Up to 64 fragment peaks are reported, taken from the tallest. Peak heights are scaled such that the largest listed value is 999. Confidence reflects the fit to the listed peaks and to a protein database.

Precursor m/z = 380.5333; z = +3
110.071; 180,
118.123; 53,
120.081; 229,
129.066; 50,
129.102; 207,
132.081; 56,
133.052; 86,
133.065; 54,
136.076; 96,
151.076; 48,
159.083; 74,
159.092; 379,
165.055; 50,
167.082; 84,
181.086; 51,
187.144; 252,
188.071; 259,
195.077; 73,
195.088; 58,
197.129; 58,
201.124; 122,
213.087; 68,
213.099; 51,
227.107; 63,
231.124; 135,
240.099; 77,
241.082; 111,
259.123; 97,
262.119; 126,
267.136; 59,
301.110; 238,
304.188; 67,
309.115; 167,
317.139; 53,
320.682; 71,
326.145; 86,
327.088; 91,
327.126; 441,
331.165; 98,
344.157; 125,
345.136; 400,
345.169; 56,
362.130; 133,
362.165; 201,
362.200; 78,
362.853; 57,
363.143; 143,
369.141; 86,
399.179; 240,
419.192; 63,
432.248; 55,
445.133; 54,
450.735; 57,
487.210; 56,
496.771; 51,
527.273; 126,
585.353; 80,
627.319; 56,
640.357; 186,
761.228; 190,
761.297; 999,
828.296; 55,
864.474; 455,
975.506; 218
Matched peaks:
y2	262.119
y3	399.179
y4	527.273
y5	640.357
y5++	320.682
y7-NH3	864.474
y8-H2O++	496.771
b2-H2O	241.082
b3-H2O	369.141
imm. H	110.071
imm. W	159.092
Peptide call: EEQLLKHGW
Probability: 0.99
Lower-ranked matches: none
Molecular formula: C52H78N14O15 | Calculated monoisotopic mass: 1138.5771 Da | Precursor error: +0.8 ppm | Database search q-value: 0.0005 | Protein: G patch domain-containing protein 4 (GPATCH4, Q5T3I0) | Position in protein: 16-24 | Protein's organism: Homo sapiens | Observed mass: 1138.578 Da | Residues whose order the peaks leave open: E1-L4, G8-W9

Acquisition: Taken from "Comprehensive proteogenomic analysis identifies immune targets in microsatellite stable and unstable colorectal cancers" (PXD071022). Organism of origin: Homo sapiens. Conditions of this sample: material: primary tumor tissue (large intestine); clinical group: colorectal adenocarcinoma; extract: HLA class I peptides (W6/32 immunoprecipitation). Note that the peptides were measured with no protease digestion. Mass spectrometer used: Orbitrap Ascend.